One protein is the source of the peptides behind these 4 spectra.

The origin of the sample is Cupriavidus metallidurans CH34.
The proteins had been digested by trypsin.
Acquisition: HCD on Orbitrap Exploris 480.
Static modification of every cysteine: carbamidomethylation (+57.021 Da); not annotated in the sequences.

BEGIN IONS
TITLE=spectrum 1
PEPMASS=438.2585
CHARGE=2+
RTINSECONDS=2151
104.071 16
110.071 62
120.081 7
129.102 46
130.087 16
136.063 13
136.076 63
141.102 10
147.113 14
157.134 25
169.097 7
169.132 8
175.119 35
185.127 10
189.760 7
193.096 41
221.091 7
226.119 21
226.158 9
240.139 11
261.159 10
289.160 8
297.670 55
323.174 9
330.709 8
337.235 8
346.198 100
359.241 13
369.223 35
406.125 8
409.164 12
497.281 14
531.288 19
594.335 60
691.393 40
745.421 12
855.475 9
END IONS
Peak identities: y1 = 175.119 | y3 = 369.223 | y4 = 497.281 | y5 = 594.335 | y5 2+ = 297.670 | y6 = 691.393 | y6 2+ = 346.198 | b2 = 185.127 | y5-NH3 2+ = 289.160 | a2 = 157.134 | int(AP-CO) = 141.102 | int(AP) = 169.097 | int(PQ) = 226.119
Hits:
1) LAPPQPPR [almost certain]

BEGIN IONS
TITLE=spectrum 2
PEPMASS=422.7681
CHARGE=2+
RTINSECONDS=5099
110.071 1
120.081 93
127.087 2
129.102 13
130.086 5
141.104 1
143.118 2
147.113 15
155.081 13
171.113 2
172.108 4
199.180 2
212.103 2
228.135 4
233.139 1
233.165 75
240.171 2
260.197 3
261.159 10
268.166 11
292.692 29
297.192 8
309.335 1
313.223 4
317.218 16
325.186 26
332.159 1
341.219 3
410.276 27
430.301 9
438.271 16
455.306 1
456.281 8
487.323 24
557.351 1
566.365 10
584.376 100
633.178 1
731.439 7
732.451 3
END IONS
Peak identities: y1 = 147.113 | y2 = 260.197 | y3 = 317.218 | y4 = 430.301 | y5 = 487.323 | y6 = 584.376 | y6 2+ = 292.692 | y7 = 731.439 | b2 = 261.159 | y1-H2O = 129.102 | y1-NH3 = 130.086 | a2 = 233.165 | int(PG-CO) = 127.087 | int(GL-CO) = 143.118 | int(PG) = 155.081 | int(GL) = 171.113 | int(GLG) = 228.135 | int(PGL) = 268.166 | int(PGLG) = 325.186 | int(GLGL) = 341.219 | int(PGLGL) = 438.271 | imm(F) = 120.081
Hits:
1) IFPGLGLK [almost certain]

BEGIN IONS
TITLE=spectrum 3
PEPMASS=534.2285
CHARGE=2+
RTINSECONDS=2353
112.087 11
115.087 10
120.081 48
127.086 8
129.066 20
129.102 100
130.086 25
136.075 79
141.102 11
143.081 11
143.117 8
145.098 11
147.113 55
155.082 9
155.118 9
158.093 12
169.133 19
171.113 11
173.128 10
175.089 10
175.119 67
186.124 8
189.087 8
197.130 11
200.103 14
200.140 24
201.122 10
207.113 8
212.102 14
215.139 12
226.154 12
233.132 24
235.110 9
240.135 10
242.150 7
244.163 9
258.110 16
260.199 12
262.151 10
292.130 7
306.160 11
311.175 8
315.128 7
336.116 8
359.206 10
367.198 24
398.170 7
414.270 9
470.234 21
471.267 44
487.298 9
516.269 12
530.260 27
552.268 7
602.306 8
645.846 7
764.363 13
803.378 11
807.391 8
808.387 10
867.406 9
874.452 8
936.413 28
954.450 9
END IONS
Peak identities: y1 = 147.113 | y3 = 367.198 | y4 = 530.260 | y6 = 764.363 | y8 = 936.413 | y1-H2O = 129.102 | y1-NH3 = 130.086 | int(AYG) = 292.130 | int(YAY) = 398.170 | imm(Y) = 136.075
Hits:
1) MGDYAYGYK [almost certain]

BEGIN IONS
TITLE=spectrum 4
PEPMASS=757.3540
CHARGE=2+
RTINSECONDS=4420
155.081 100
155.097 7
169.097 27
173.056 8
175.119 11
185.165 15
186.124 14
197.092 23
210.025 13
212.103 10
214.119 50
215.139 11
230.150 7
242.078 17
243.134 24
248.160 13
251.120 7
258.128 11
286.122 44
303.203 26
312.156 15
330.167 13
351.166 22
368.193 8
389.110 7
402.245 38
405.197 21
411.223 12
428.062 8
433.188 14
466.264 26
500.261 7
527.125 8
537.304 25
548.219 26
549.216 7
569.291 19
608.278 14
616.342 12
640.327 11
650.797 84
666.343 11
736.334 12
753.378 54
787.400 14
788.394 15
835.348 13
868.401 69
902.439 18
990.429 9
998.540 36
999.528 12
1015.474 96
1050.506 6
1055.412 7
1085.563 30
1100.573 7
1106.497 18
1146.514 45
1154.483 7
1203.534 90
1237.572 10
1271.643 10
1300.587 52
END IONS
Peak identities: y3 = 303.203 | y4 = 466.264 | y5 = 537.304 | y6 = 666.343 | y7 = 753.378 | y8 = 868.401 | y9 = 1015.474 | y10 = 1146.514 | y11 = 1203.534 | y12 = 1300.587 | y12 2+ = 650.797 | b2 = 214.119 | b4 = 368.193 | b2-NH3 = 197.092 | b4-NH3 = 351.166 | a2 = 186.124 | int(PG) = 155.081 | int(NP) = 212.103 | int(PGM) = 286.122 | int(PGMF) = 433.188 | int(PGMFD) = 548.219
Hits:
1) VNPGMFDSEAYGVK [almost certain]
Likely also present: DGSM(+15.99)GFDFAGTYTK, 2+, precursor 756.82. Ions: b2 = 173.056 | y2 = 248.160 | y3 = 411.223 | y5 = 569.291 | y6 = 640.327 | y7 = 787.400

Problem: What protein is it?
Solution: Beta-lactamase (ampC, Q1LMH1).

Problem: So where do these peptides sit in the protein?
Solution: IFPGLGLK (207-214), MGDYAYGYK (225-233), VNPGMFDSEAYGVK (240-253), LAPPQPPR (328-335).

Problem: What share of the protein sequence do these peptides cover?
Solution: Sequence coverage: 39/390 residues, 10%.